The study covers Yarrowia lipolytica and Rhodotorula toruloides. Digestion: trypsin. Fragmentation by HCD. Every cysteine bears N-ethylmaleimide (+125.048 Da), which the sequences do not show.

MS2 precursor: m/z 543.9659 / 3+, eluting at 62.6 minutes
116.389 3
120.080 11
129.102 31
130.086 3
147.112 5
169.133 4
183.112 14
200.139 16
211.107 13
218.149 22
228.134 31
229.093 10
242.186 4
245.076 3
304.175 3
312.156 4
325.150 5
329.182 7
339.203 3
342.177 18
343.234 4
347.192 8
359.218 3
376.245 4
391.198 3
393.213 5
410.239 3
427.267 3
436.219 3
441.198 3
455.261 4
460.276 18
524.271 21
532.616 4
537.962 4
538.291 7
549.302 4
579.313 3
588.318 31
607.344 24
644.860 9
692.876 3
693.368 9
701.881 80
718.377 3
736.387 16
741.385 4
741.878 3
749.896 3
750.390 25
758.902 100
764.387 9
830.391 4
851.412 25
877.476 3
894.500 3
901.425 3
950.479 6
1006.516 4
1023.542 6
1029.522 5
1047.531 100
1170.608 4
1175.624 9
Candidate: LNNLKPVDEFLEAK
Chance of being right: 99%
PTMs: none
Elemental formula: C74H120N18O23
Monoisotopic mass: 1628.8774 Da
Mass error: -0.9 ppm
Explained intensity: 90%
Bond coverage: 13 of 13
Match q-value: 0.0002
Precursor neutral mass: 1628.876 Da
Residues whose order the peaks leave open: none
Ions assigned: [(120.08, "imm(F)"), (129.10, "y1-H2O"), (130.09, "y1-NH3"), (147.11, "y1"), (200.14, "a2"), (211.11, "b2-NH3"), (218.15, "y2"), (228.13, "b2"), (229.09, "NN internal"), (242.19, "LK internal"), (245.08, "DE internal"), (304.18, "y5²⁺"), (312.16, "PVD internal"), (325.15, "b3-NH3"), (329.18, "y3-H2O"), (342.18, "b3"), (347.19, "y3"), (427.27, "a4"), (441.20, "PVDE internal"), (455.26, "b4"), (460.28, "y4"), (524.27, "y9²⁺"), (537.96, "precursor-H2O³⁺"), (538.29, "precursor-NH3³⁺"), (579.31, "y10-H2O²⁺"), (588.32, "y10²⁺"), (607.34, "y5"), (644.86, "y11²⁺"), (692.88, "y12-H2O²⁺"), (693.37, "y12-NH3²⁺"), (701.88, "y12²⁺"), (718.38, "y6-H2O"), (736.39, "y6"), (749.90, "y13-H2O²⁺"), (750.39, "y13-NH3²⁺"), (758.90, "y13²⁺"), (851.41, "y7"), (877.48, "b8-NH3"), (894.50, "b8"), (950.48, "y8"), (1006.52, "b9-NH3"), (1023.54, "b9"), (1029.52, "y9-H2O"), (1047.53, "y9"), (1170.61, "b10"), (1175.62, "y10")]